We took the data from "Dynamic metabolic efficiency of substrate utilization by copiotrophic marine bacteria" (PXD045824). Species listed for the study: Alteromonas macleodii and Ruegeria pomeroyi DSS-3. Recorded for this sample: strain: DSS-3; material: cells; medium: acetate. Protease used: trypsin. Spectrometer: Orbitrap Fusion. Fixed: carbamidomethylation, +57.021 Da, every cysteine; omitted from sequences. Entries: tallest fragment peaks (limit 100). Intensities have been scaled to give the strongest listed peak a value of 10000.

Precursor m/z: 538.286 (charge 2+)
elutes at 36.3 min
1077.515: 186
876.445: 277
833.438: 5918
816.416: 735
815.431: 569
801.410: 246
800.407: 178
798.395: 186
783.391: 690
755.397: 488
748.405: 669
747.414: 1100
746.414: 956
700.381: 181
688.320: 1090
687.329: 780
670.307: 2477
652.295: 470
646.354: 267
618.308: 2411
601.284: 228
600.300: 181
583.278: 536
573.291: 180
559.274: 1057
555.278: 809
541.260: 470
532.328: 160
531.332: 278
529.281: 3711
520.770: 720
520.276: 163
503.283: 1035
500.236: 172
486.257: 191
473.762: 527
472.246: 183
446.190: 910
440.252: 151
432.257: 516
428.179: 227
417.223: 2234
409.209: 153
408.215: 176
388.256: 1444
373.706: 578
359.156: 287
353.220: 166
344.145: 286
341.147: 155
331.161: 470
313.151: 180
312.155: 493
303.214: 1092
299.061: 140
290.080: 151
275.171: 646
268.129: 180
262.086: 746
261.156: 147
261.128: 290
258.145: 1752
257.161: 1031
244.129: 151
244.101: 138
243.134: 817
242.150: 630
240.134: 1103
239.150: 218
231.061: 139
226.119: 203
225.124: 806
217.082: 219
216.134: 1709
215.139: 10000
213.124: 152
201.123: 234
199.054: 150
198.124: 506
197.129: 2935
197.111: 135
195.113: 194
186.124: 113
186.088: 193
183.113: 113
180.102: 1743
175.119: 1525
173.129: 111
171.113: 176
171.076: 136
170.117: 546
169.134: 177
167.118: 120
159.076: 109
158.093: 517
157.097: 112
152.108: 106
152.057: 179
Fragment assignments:
  275.171 y2 +QK
  388.256 y3 +L
  503.283 y4 +D
  618.308 y5 +D
  746.414 y6 +K
  373.706 y6^2
  833.438 y7 +S
  417.223 y7^2
  473.762 y8^2 +I
  243.134 b2 +EI
  573.291 b5 +SKD
  688.320 b6 +D
  801.410 b7 +L
  257.161 y2-H2O
  258.145 y2-NH3
  486.257 y4-NH3
  600.300 y5-H2O
  601.284 y5-NH3
  815.431 y7-H2O
  816.416 y7-NH3
  408.215 y7-H2O^2
  225.124 b2-H2O
  312.155 b3-H2O
  440.252 b4-H2O
  555.278 b5-H2O
  670.307 b6-H2O
  783.391 b7-H2O
  215.139 a2
  529.281 p-H2O^2
  173.129 internal-IS-CO
  183.113 internal-IS-H2O
  198.124 internal-SK-H2O
  201.123 internal-IS
  216.134 internal-SK
  231.061 internal-DD
  242.150 internal-LQ
  244.129 internal-KD
  313.151 internal-SKD-H2O
  331.161 internal-SKD
  344.145 internal-DDL
  359.156 internal-KDD
  446.190 internal-SKDD
Peptide candidates: {"EISKDDLQK": "99%"}
Mods: none
Calculated mass: 1074.5557 Da
Backbone bonds with an ion: 7 of 8
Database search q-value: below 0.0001
Species: Ruegeria pomeroyi
Observed mass: 1074.557 Da
Residues the ladder does not order: Q8-K9